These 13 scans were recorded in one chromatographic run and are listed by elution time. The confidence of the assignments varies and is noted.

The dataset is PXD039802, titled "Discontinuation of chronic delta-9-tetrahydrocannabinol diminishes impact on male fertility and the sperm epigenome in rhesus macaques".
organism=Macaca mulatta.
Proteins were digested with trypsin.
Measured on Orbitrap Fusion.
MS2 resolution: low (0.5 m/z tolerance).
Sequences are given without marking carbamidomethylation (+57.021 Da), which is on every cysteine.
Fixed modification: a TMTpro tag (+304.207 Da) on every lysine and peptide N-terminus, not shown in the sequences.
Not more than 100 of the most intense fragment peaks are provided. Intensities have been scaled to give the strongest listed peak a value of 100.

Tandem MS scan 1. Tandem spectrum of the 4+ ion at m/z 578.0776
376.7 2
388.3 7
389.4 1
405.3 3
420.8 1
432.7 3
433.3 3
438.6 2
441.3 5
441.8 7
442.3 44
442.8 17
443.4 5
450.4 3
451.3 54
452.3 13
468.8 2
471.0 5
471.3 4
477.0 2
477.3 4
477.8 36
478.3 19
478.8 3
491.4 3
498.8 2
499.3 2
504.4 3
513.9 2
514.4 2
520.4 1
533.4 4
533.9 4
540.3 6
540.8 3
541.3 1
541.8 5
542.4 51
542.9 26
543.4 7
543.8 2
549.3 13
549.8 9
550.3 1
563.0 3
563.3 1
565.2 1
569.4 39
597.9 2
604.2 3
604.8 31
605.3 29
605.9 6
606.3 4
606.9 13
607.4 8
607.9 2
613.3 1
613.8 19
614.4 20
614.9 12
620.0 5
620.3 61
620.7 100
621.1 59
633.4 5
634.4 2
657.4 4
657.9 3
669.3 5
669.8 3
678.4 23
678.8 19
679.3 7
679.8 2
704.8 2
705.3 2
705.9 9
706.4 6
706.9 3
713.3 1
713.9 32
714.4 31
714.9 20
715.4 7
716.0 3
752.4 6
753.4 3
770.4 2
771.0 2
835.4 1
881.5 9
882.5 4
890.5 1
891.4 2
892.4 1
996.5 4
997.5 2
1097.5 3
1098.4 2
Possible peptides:
1) SVNFEDTEEAKK	0.99
Formula: C83[13C]21H168N18[15N]6O33 | Mass error: +3.5 ppm
Peak identities: 451.3 y1, 442.3 y2++, 477.8 y3++, 542.4 y4++, 657.4 y6++, 569.4 y9+++, 491.4 b2, 605.3 b3, 752.4 b4, 881.5 b5, 996.5 b6, 1097.5 b7, 549.3 b7++, 613.8 b8++, 678.4 b9++, 713.9 b10++, 604.8 b8-H2O++, 452.3 y1 isotope, 753.4 b4 isotope, 882.5 b5 isotope, 997.5 b6 isotope, 1098.4 b7 isotope

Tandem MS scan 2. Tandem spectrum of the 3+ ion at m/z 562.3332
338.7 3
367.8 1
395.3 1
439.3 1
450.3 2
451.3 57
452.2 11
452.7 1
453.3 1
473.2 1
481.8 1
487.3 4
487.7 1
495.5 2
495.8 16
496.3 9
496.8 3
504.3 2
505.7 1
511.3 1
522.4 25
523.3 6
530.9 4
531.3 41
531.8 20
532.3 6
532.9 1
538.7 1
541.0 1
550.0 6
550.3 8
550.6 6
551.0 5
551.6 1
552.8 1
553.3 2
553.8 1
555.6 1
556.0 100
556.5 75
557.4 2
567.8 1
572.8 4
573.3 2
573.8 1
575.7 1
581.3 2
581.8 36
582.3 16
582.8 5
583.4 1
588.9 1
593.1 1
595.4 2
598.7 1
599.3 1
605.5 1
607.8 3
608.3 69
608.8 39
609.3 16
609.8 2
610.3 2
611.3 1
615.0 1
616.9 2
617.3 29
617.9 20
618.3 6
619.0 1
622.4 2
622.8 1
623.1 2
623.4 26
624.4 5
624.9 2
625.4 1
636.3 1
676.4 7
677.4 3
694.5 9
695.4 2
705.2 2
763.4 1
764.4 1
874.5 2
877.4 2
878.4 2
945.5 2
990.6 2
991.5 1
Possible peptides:
1) SLEENLATAK at M+1	0.99
Formula: C61[13C]14H128N14[15N]4O24
Peak identities: 451.3 y1, 522.4 y2, 623.4 y3, 694.5 y4, 877.4 b5, 990.6 b6, 495.8 b6++, 531.3 b7++, 581.8 b8++, 617.3 b9++, 676.4 y4-H2O, 608.3 b9-H2O++, 556.0 precursor-H2O+++, 452.2 y1 isotope, 523.3 y2 isotope, 624.4 y3 isotope, 695.4 y4 isotope, 991.5 b6 isotope

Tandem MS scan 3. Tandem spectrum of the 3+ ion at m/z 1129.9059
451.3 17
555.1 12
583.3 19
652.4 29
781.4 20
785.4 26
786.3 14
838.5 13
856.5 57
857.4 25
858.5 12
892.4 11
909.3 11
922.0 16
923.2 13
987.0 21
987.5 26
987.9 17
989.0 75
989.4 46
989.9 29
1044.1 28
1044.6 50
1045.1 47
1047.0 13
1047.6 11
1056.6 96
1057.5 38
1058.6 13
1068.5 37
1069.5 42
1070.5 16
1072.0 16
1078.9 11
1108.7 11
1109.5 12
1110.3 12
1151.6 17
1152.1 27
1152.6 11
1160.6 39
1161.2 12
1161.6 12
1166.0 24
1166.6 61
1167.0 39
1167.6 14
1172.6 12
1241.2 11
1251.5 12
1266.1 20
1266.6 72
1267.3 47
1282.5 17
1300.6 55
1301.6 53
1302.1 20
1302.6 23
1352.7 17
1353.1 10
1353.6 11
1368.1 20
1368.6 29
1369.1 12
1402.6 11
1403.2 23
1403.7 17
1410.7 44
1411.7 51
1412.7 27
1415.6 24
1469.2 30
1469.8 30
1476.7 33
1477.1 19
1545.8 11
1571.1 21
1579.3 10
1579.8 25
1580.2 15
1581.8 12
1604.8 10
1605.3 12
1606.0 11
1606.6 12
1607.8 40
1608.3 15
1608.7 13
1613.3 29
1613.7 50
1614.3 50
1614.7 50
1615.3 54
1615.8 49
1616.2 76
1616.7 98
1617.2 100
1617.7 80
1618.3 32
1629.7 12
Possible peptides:
1) MFTTAPDQVDKEDEDFQ(deam)ESNK	0.40
2) MFTTAPDQVDKEDEDFQESNK at M+1	0.20
Peak identities, taking the likeliest candidate: 451.3 y1, 652.4 y3, 781.4 y4, 1172.6 y7, 1545.8 y10, 989.4 y11++, 1047.0 y12++, 1160.6 y14++, 1266.6 y16++, 1302.1 y17++, 1352.7 y18++, 1476.7 y20++, 583.3 b2, 785.4 b4, 856.5 b5, 1068.5 b7, 1410.7 b10, 922.0 b11++, 987.0 b12++, 1044.1 b13++, 1108.7 b14++, 1166.0 b15++, 1368.6 b18++, 1469.2 b20++, 892.4 y5-H2O, 838.5 b5-H2O, 1403.2 y19++ or b19-H2O++, 786.3 b4 isotope, 857.4 b5 isotope

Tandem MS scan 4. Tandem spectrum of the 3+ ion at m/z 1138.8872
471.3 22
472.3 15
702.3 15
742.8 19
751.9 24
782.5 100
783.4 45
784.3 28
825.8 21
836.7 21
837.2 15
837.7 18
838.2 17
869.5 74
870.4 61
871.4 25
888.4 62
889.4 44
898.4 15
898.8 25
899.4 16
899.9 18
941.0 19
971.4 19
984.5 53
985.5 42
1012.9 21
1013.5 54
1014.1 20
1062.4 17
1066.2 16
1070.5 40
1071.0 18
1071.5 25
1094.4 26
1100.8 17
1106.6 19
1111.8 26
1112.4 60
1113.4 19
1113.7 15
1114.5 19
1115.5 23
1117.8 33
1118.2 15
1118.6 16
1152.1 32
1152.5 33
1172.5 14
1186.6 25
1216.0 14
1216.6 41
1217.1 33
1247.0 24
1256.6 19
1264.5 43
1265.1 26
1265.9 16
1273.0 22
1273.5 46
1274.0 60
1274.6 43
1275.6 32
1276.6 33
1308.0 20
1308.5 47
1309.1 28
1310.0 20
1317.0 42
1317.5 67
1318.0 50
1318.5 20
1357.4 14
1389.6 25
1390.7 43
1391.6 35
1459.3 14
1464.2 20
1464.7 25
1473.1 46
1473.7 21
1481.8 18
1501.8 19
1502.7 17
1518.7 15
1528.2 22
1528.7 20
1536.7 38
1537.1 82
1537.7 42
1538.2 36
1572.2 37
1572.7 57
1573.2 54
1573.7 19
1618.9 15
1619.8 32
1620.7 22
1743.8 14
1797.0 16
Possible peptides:
1) FHLGEPEASTQFM(ox)TQN(deam)YQDSPTLQAPR	0.35
2) FHLGEPEASTQ(deam)FM(ox)TQNYQDSPTLQAPR	0.30
3) FHLGEPEASTQFM(ox)TQ(deam)NYQDSPTLQAPR	0.25
Too few site-determining ions to place the modification firmly.
Peak identities, taking the likeliest candidate: 471.3 y4, 782.5 y7, 869.5 y8, 984.5 y9, 1112.4 y10, 1275.6 y11, 1390.7 y12, 1518.7 y13, 1619.8 y14, 1115.5 y19++, 702.3 b3, 888.4 b5, 1501.8 b11, 898.4 b13++, 1070.5 b16++, 1152.5 b17++, 1274.0 b19++, 1317.5 b20++, 1473.1 b23++, 1537.1 b24++, 1572.2 b25++, 1216.0 b18++ or y21++, 1264.5 y22++ or b19-H2O++, 783.4 y7 isotope, 889.4 b5 isotope, 1113.4 y10 isotope, 1391.6 y12 isotope, 1502.7 b11 isotope, 1620.7 y14 isotope

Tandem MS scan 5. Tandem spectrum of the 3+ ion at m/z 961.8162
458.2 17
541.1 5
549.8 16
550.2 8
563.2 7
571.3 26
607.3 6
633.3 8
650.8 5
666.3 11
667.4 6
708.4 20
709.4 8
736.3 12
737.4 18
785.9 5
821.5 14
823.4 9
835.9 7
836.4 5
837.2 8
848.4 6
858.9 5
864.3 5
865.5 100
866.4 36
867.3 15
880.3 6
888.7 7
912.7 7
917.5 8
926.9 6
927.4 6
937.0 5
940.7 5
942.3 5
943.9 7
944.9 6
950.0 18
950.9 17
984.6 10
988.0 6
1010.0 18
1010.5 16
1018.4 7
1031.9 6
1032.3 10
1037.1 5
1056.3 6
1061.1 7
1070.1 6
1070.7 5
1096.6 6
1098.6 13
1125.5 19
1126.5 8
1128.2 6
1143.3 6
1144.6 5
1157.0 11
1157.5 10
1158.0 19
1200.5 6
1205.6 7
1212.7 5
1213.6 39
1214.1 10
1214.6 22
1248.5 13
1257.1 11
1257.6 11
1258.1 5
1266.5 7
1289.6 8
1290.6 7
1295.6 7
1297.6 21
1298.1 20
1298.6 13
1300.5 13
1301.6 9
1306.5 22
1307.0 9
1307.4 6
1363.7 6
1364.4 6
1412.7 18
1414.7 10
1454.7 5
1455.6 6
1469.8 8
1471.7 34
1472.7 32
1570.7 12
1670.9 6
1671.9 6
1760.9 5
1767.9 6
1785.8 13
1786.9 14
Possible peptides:
1) TMEAQPYSTVGNSN(deam)NYLHLSVPR	0.98
Formula: C119[13C]7H196N32[15N]2O41S | Mass error: +2.6 ppm
Peak identities: 458.2 y4, 571.3 y5, 708.4 y6, 821.5 y7, 984.6 y8, 1098.6 y9, 549.8 y9++, 1213.6 y10, 1300.5 y11, 650.8 y11++, 1414.7 y12, 1471.7 y13, 736.3 y13++, 1570.7 y14, 785.9 y14++, 1010.0 y18++, 666.3 b3, 737.4 b4, 865.5 b5, 1125.5 b7, 1212.7 b8, 1412.7 b10, 1469.8 b11, 1670.9 b13, 835.9 b13++, 1785.8 b14, 1032.3 b16++, 1157.0 b18++, 1257.1 b20++, 1306.5 b21++, 1454.7 y13-NH3, 848.4 b5-NH3, 1295.6 b9-H2O, 1297.6 b21-H2O++, 1248.5 b20-NH3++ or b20-H2O++, 667.4 b3 isotope, 866.4 b5 isotope, 1126.5 b7 isotope, 1301.6 y11 isotope, 1455.6 y13-NH3 isotope, 1472.7 y13 isotope, 1786.9 b14 isotope

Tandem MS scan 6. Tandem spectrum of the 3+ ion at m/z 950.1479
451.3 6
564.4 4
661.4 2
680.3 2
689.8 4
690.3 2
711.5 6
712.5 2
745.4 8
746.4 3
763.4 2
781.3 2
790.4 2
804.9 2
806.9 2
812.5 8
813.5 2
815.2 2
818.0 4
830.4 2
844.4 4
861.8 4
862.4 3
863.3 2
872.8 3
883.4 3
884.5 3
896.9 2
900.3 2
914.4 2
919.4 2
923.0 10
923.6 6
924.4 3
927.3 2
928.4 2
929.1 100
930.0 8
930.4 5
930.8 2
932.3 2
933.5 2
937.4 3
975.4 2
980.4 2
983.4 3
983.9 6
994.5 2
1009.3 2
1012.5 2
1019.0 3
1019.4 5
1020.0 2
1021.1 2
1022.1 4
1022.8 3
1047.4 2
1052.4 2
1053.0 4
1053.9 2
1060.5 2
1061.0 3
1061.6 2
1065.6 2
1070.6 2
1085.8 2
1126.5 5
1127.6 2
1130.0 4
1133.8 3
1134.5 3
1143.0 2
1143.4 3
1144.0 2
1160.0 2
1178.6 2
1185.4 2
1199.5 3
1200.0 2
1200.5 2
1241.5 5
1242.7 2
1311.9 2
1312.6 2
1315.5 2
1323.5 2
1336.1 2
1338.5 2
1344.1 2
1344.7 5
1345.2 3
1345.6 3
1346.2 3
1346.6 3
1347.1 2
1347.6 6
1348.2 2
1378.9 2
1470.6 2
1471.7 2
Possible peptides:
1) PEVDVM(ox)CTAFHDNEATFLK	0.99
Formula: C113[13C]14H196N26[15N]4O39S2 | Mass error: +5.3 ppm
Peak identities: 451.3 y1, 564.4 y2, 711.5 y3, 812.5 y4, 883.4 y5, 1126.5 y7, 1241.5 y8, 689.8 y9++, 929.1 y13++, 745.4 b4, 844.4 b5, 1323.5 b9, 1470.6 b10, 861.8 b12++, 983.4 b14++, 1019.0 b15++, 1199.5 b18++, 712.5 y3 isotope, 746.4 b4 isotope, 813.5 y4 isotope, 1127.6 y7 isotope, 1242.7 y8 isotope, 1471.7 b10 isotope

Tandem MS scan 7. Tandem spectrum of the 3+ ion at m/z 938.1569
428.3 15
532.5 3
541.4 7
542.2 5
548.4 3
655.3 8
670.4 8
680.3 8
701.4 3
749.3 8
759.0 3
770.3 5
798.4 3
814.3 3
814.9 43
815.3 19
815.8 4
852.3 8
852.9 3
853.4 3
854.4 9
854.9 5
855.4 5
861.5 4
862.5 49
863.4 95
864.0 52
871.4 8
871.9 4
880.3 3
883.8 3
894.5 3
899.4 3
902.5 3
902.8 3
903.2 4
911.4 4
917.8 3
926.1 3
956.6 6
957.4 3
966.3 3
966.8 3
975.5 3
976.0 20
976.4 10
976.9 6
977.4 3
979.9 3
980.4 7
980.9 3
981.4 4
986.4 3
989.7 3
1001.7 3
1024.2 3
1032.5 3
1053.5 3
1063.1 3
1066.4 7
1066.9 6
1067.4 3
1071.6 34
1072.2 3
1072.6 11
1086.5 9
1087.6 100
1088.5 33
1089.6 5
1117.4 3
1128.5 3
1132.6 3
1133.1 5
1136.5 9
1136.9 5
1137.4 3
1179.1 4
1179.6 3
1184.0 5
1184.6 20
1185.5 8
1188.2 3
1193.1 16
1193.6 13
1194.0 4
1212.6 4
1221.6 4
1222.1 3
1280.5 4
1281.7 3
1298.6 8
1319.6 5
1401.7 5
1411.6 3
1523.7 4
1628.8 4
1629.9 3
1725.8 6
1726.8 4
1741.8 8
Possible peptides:
1) VQGCLPQPGCNLLN(deam)GTQEIGPVR	0.90
2) VQGCLPQPGCN(deam)LLNGTQEIGPVR	0.05
Too few site-determining ions to place the modification firmly.
Formula: C113[13C]7H199N33[15N]2O38S2 | Mass error: +5.6 ppm
Peak identities, taking the likeliest candidate: 428.3 y4, 541.4 y5, 670.4 y6, 798.4 y7, 899.4 y8, 956.6 y9, 1071.6 y10, 1725.8 y16, 863.4 y16++, 976.0 y18++, 1032.5 y19++, 532.5 b2, 749.3 b4, 862.5 b5, 1087.6 b7, 1401.7 b10, 1741.8 b13, 871.4 b13++, 1136.5 b18++, 1193.1 b19++, 1221.6 b20++, 1053.5 y10-H2O, 854.4 y16-H2O++, 814.9 y15++ or b12++, 1184.6 y11 or b8, 1088.5 b7 isotope, 1726.8 y16 isotope

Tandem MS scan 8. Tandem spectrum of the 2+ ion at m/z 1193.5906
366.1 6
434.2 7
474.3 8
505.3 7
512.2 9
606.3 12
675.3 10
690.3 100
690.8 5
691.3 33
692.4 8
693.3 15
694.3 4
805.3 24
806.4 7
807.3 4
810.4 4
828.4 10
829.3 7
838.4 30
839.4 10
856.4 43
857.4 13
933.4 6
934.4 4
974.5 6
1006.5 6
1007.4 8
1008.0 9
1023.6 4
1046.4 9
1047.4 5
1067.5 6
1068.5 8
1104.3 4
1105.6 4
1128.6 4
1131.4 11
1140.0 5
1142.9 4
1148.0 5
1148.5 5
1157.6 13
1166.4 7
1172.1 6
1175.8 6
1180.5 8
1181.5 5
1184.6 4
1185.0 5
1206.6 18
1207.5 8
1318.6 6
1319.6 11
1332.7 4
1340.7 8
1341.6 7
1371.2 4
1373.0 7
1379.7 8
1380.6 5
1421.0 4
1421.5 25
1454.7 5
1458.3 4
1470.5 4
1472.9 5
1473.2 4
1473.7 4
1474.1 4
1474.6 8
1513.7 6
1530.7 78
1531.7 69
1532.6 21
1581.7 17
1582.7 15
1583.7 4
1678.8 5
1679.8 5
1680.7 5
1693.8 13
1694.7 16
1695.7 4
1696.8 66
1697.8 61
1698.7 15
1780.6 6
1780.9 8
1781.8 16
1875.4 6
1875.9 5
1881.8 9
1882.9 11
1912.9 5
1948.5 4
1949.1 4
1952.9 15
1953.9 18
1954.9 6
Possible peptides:
1) EATSYPNLCLQN(deam)SEWLR	0.99
Formula: C98[13C]7H161N25[15N]2O34S | Mass error: +3.0 ppm
Peak identities: 474.3 y3, 690.3 y5, 805.3 y6, 933.4 y7, 1046.4 y8, 1206.6 y9, 1319.6 y10, 1530.7 y12, 1693.8 y13, 1780.9 y14, 1881.8 y15, 1952.9 y16, 434.2 b1, 505.3 b2, 606.3 b3, 693.3 b4, 856.4 b5, 1067.5 b7, 1180.5 b8, 1340.7 b9, 1581.7 b11, 1696.8 b12, 1912.9 b14, 1513.7 y12-NH3, 675.3 b4-H2O, 838.4 b5-H2O, 1678.8 b12-H2O, 828.4 a5, 1184.6 precursor-H2O++, 694.3 b4 isotope, 806.4 y6 isotope, 839.4 b5-H2O isotope, 857.4 b5 isotope, 934.4 y7 isotope, 1047.4 y8 isotope, 1181.5 b8 isotope, 1207.5 y9 isotope, 1341.6 b9 isotope, 1531.7 y12 isotope, 1582.7 b11 isotope, 1694.7 y13 isotope, 1697.8 b12 isotope, 1882.9 y15 isotope, 1953.9 y16 isotope

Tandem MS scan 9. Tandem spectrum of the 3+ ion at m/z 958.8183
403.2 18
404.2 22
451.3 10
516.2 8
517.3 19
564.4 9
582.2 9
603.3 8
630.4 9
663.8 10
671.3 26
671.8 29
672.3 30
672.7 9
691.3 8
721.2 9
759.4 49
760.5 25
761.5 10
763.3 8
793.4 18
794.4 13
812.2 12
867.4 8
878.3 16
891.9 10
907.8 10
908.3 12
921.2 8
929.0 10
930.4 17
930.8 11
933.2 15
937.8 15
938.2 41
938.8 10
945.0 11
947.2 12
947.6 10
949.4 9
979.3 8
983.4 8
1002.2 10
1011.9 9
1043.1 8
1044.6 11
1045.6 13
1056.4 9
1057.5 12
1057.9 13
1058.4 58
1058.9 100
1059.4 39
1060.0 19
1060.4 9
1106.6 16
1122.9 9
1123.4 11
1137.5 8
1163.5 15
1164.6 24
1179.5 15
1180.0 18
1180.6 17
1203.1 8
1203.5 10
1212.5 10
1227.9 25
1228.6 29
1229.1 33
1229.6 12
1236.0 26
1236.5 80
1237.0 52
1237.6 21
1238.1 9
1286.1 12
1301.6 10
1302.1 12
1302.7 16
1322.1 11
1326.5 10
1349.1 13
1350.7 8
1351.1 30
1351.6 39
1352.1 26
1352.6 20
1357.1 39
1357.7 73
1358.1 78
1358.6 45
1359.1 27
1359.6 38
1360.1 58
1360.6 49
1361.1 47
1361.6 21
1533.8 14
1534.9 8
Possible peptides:
1) VIIEPGMPLYDREYCN(deam)AEIMR	0.85
Formula: C120[13C]7H201N29[15N]2O38S3 | Mass error: +8.5 ppm
Peak identities: 1057.5 y8, 672.3 y10++, 867.4 y13++, 1058.9 y17++, 1122.9 y18++, 1179.5 y19++, 1236.5 y20++, 404.2 b1, 517.3 b2, 630.4 b3, 759.4 b4, 1044.6 b7, 1229.1 b18++, 1351.1 b20++, 760.5 b4 isotope

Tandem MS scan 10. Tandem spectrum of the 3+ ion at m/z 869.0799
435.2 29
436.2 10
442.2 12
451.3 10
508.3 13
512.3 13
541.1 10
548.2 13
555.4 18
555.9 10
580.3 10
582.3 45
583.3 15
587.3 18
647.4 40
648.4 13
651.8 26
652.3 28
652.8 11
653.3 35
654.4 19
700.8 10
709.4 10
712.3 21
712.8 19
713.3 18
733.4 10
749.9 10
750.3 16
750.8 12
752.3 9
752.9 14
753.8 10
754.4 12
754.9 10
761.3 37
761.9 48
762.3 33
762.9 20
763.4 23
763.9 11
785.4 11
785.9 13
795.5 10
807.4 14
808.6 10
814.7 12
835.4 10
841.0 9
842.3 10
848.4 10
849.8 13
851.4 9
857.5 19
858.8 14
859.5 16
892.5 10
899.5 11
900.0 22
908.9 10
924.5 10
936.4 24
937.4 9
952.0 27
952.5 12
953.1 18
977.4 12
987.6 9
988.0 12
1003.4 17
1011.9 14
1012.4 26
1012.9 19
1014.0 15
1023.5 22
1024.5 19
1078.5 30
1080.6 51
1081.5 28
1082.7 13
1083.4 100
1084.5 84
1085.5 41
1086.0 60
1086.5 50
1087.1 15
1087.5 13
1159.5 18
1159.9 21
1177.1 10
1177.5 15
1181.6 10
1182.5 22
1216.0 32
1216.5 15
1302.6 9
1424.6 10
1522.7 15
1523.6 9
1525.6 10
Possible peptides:
1) QDVCEM(ox)PN(deam)ETGPCLAFFIR	0.98
Formula: C106[13C]7H174N26[15N]2O36S3 | Mass error: +7.5 ppm
Peak identities: 435.2 y3, 582.3 y4, 653.3 y5, 1023.5 y8, 1080.6 y9, 1181.6 y10, 1522.7 y13, 761.9 y13++, 835.4 y14++, 900.0 y15++, 548.2 b2, 647.4 b3, 807.4 b4, 936.4 b5, 1083.4 b6, 1424.6 b9, 712.8 b9++, 1525.6 b10, 1012.4 b15++, 1086.0 b16++, 1159.5 b17++, 1216.0 b18++, 436.2 y3 isotope, 583.3 y4 isotope, 648.4 b3 isotope, 654.4 y5 isotope, 937.4 b5 isotope, 1081.5 y9 isotope, 1084.5 b6 isotope, 1523.6 y13 isotope

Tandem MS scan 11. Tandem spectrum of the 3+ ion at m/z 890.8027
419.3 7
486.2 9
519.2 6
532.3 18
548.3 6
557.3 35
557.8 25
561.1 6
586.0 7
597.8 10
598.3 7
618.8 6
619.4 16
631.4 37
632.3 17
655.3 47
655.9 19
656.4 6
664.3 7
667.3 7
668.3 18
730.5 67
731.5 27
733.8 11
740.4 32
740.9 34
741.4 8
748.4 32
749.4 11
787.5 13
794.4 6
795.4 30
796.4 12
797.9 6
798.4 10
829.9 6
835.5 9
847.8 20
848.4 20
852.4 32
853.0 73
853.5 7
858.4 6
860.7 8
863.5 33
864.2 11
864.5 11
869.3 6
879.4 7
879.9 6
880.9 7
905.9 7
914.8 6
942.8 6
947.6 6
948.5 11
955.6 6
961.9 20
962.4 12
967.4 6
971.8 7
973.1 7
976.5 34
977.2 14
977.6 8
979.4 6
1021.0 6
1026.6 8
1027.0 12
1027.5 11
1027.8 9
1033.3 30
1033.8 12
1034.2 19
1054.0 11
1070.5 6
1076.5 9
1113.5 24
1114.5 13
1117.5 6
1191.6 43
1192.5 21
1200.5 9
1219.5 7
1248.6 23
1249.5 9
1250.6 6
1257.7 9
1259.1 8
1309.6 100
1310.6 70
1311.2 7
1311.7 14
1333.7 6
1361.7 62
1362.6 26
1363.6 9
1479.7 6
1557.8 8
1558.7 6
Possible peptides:
1) NIVVGCEN(deam)GLPVHLDESIFRP	0.99
Formula: C112[13C]7H189N29[15N]2O36S | Mass error: +2.1 ppm
Peak identities: 619.4 y5, 748.4 y6, 863.5 y7, 976.5 y8, 1113.5 y9, 557.3 y9++, 1309.6 y11, 655.3 y11++, 1479.7 y13, 740.9 y13++, 798.4 y14++, 631.4 b3, 730.5 b4, 787.5 b5, 947.6 b6, 1076.5 b7, 1191.6 b8, 1248.6 b9, 1361.7 b10, 1557.8 b12, 847.8 b13++, 1027.0 b16++, 1200.5 b19++, 852.4 b20+++, 597.8 y10-H2O++, 532.3 y4 or b2, 961.9 b15++ or y17-H2O++, 632.3 b3 isotope, 731.5 b4 isotope, 749.4 y6 isotope, 1114.5 y9 isotope, 1192.5 b8 isotope, 1249.5 b9 isotope, 1310.6 y11 isotope, 1362.6 b10 isotope, 1558.7 b12 isotope

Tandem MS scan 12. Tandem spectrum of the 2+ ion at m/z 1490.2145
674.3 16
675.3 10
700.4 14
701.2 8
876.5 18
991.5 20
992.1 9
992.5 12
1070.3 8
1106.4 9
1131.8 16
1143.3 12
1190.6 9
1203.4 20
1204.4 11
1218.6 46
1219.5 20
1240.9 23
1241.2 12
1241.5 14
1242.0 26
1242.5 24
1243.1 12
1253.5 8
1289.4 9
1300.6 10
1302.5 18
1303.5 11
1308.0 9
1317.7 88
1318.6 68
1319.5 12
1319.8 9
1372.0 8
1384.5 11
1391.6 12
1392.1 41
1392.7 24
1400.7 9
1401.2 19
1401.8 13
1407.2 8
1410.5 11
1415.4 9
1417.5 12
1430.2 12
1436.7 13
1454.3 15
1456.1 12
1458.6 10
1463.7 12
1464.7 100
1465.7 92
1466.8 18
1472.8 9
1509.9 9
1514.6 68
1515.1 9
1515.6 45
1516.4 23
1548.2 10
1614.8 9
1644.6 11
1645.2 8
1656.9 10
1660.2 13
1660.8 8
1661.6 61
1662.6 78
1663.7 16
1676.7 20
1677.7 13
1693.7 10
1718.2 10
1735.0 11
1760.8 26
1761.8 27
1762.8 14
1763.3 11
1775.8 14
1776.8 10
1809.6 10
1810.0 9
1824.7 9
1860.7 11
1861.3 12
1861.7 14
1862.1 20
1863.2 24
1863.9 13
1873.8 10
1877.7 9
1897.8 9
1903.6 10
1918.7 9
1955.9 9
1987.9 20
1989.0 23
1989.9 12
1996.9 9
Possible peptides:
1) AQGLSDDN(deam)IVFPDVTEWSPHTSVC	0.65
2) AQGLSDDNIVFPDVTEWSPHTSVC at M+1	0.20
Either deamidation, or the instrument picked a heavier isotope.
Peak identities, taking the likeliest candidate: 1203.4 y10, 1302.5 y11, 1417.5 y12, 1514.6 y13, 1661.6 y14, 1760.8 y15, 1873.8 y16, 674.3 b4, 876.5 b6, 991.5 b7, 1106.4 b8, 1300.6 b10-H2O, 1660.8 b13-NH3, 700.4 y6 or y12-H2O++, 1204.4 y10 isotope, 1303.5 y11 isotope, 1662.6 y14 isotope, 1761.8 y15 isotope

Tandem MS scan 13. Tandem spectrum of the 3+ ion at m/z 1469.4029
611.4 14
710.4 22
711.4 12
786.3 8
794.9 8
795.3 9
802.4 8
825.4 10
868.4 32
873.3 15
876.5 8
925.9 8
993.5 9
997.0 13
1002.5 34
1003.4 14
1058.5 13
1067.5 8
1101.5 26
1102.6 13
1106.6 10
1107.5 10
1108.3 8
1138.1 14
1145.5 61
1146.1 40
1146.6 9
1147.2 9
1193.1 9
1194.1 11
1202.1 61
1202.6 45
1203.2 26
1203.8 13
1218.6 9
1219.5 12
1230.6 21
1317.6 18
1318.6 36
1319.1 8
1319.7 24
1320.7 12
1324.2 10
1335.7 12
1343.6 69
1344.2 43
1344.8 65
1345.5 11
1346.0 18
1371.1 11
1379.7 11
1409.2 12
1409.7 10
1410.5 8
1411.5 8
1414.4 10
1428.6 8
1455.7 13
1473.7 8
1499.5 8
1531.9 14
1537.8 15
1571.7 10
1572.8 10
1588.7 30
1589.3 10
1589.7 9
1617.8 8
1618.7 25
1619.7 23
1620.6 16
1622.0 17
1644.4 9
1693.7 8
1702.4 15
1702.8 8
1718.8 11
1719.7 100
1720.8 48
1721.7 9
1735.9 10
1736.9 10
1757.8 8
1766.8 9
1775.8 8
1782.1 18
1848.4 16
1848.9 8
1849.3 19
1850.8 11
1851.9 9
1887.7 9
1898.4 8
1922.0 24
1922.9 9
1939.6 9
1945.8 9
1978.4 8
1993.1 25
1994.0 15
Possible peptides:
1) SHCLAEVENDEMPADLPSLAADYVESKDVCK at M+1	0.60
2) SHCLAEVEN(deam)DEMPADLPSLAADYVESKDVCK	0.25
Either deamidation, or the instrument picked a heavier isotope.
Peak identities, taking the likeliest candidate: 611.4 y2, 710.4 y3, 825.4 y4, 1344.8 y6, 1735.9 y9, 868.4 y9++, 1850.8 y10, 925.9 y10++, 1922.0 y11, 1993.1 y12, 997.0 y12++, 1145.5 y15++, 1202.1 y16++, 1343.6 y19++, 1409.7 y20++, 1702.4 y25++, 1766.8 y26++, 802.4 b4, 1002.5 b6, 1101.5 b7, 1230.6 b8, 1588.7 b11, 794.9 b11++, 1719.7 b12, 1058.5 b16++, 1107.5 b17++, 1335.7 b22++, 1848.4 b28++, 1978.4 b30++, 1319.1 b30+++, 1571.7 b11-NH3, 711.4 y3 isotope, 1003.4 b6 isotope, 1102.6 b7 isotope, 1720.8 b12 isotope, 1736.9 y9 isotope, 1851.9 y10 isotope, 1922.9 y11 isotope, 1994.0 y12 isotope